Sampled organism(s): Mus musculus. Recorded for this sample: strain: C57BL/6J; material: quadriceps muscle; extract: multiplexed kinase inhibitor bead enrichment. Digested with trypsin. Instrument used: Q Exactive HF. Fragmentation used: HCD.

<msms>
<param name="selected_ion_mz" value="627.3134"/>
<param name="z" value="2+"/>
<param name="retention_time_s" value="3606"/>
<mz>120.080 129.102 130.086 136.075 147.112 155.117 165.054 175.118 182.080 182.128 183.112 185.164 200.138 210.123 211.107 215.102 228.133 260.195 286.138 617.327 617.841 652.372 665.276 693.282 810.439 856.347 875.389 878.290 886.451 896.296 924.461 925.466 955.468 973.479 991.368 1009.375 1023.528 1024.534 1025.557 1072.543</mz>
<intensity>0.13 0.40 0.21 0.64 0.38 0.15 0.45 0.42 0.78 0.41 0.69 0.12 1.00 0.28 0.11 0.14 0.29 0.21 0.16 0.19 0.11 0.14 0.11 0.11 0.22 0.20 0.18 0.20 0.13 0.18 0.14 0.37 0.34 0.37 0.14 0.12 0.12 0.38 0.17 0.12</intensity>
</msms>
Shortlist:
  KLGLTEEDSVY - 80%
Ion assignments: 136.08 imm Y | 182.08 y1 | 886.45 b8 | 955.47 b9-H2O | 973.48 b9 | 1072.54 b10